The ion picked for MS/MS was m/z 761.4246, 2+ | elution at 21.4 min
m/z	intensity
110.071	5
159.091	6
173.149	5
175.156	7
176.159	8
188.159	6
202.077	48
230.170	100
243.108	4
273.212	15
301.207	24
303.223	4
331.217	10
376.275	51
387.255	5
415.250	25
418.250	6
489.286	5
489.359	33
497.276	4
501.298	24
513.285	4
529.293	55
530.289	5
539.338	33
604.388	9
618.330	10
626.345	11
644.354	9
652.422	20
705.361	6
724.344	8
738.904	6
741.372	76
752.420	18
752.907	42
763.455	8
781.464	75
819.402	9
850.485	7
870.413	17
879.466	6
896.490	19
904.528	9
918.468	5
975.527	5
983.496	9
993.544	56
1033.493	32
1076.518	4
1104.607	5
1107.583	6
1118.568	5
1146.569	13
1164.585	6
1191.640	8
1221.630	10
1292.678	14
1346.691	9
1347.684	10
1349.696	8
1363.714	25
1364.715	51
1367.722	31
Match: [TMT6plex]-TSAESNVDLK[TMT6plex]
Confidence: high, 90%
Also possible: none found
Mods: a TMT 6/10/11-plex tag on the N-terminus and a TMT 6/10/11-plex tag on K10 | Formula: C59[13C]8H114N14[15N]2O23 | Theoretical neutral mass: 1520.8452 Da | Share of listed intensity explained: 32% | Cleavages seen: 9 of 9 | Protein: Carboxypeptidase regulatory-like domain-containing protein (EU348_19340, A0A411DS73) | Observed mass: 1520.835 Da | Cleavage: one end was not made by the enzyme
Ion assignments:
whole tag: 230.170
a1: 303.223
b1: 331.217
y1: 376.275
b2: 418.250
b3: 489.286
y2: 489.359
y3: 604.388
b4: 618.330
b5: 705.361
p-H2O(2+): 752.420
p-NH3(2+): 752.907
b6: 819.402
y6: 904.528
b7: 918.468
b8: 1033.493
y8: 1104.607
b9: 1146.569
y9: 1191.640

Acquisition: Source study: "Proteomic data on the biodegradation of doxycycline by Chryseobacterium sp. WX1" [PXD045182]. The biological source of the sample is Chryseobacterium sp. P567. Sample details: strain: WX1; material: cells; time: 24 h; medium: doxycycline degradation medium. Protease for the digest: trypsin. Mass spectrometer: Orbitrap Exploris 480. Fragmentation method: HCD.